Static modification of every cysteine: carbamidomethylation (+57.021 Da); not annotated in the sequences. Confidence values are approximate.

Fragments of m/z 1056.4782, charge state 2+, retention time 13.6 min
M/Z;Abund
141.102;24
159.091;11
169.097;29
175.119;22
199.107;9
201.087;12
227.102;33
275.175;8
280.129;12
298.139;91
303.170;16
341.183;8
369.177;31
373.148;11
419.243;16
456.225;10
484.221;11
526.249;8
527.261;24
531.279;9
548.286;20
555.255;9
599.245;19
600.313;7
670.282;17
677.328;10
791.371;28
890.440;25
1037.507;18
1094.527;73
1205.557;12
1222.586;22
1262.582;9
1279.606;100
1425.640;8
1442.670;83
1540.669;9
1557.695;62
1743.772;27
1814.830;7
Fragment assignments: 175.119 y1, 419.243 y3, 548.286 y4, 677.328 y5, 791.371 y6, 890.440 y7, 1037.507 y8, 1094.527 y9, 1222.586 y10, 1279.606 y11, 1442.670 y12, 1557.695 y13, 1743.772 y14, 1814.830 y15, 169.097 b2, 298.139 b3, 369.177 b4, 555.255 b5, 670.282 b6, 1205.557 y10-NH3, 1262.582 y11-NH3, 1425.640 y12-NH3, 1540.669 y13-NH3, 280.129 b3-H2O, 141.102 a2, 341.183 a4, 527.261 a5, 199.107 int. PE-CO, 201.087 int. EA, 227.102 int. PE, 373.148 int. AWD, 484.221 int. PEAW, 599.245 int. PEAWD, 159.091 W immonium
Assignment: APEAWDYGQGFVNEEMIR (confidence 99%)
Mods: none; Formula: C94H134N24O30S; Calculated mass: 2110.9418 Da; Precursor mass error: +0.0 ppm; Bond coverage: 15 of 17; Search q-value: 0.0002; Observed mass: 2110.942 Da; Order not fixed by the main ion series: A1-P2, M16-I17

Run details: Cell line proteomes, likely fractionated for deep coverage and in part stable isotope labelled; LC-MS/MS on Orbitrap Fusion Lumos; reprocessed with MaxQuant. Protease: trypsin. MS used: Orbitrap Fusion Lumos.